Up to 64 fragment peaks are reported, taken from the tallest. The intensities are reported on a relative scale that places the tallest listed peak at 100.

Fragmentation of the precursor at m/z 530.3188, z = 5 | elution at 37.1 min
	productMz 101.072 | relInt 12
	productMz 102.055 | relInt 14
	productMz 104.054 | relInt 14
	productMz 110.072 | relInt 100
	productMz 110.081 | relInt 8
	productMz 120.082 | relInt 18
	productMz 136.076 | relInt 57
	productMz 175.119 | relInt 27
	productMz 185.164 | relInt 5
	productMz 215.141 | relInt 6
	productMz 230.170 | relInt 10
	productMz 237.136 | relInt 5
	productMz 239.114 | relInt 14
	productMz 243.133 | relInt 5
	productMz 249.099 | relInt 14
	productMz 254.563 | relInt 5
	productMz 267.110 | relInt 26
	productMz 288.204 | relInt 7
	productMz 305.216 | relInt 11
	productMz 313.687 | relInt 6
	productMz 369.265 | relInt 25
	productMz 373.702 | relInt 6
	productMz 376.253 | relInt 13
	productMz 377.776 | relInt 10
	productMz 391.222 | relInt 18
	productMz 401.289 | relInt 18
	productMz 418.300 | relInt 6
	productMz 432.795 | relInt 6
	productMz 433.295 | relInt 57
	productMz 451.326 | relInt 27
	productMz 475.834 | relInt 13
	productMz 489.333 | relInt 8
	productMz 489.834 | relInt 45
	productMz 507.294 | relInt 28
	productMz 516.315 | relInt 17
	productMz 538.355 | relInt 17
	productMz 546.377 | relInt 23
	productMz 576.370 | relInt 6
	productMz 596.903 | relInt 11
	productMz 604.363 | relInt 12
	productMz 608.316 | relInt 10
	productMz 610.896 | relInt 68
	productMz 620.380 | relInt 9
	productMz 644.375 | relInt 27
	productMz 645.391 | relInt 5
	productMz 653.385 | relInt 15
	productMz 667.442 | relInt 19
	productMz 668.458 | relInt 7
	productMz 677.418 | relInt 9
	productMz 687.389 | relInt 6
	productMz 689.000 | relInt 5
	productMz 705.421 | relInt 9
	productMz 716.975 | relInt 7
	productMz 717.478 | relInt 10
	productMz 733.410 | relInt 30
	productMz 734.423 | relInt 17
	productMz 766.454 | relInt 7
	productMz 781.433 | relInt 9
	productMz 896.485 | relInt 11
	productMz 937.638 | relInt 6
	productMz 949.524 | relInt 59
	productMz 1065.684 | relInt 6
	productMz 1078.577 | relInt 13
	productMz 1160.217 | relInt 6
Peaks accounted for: 175.12 = y1, 288.20 = y2, 401.29 = y3, 516.32 = y4, 644.38 = y5, 781.43 = y6, 391.22 = y6^2, 949.52 = y8, 608.32 = y10^2, 369.27 = b1^2, 433.30 = b2^2, 489.83 = b3^2, 546.38 = b4^2, 610.90 = b5^2, 667.44 = b6^2, 716.98 = b7^2, 313.69 = y5-H2O^2, 215.14 = int. LE-CO, 237.14 = int. VH, 239.11 = int. HE-CO, 243.13 = int. LE, 249.10 = int. HE-H2O, 267.11 = int. HE, 101.07 = Q immonium, 102.06 = E immonium, 110.07 = H immonium, 305.22 = whole tag, 717.48 = b7^2+i
Best candidate: [TMTpro]-K[TMTpro]QILEIVHEPAHQDILR - 0.99
Precursor mass error: +4.1 ppm; Backbone bonds with an ion: 14 of 16; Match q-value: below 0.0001; Protein: Lysosomal-trafficking regulator (Lyst, P97412); Residues: 2749-2765; Species: Mus musculus; Residues the ladder does not order: H8-E9, P10-A11

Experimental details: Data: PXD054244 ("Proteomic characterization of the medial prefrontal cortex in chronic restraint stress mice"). The sample was taken from Mus musculus. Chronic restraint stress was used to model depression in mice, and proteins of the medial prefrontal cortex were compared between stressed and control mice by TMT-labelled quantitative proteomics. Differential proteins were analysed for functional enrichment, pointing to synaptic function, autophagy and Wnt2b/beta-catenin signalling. Sample details: material: medial prefrontal cortex. Proteins were subjected to digestion with trypsin. The experiment used Orbitrap Fusion Lumos as its mass spectrometer.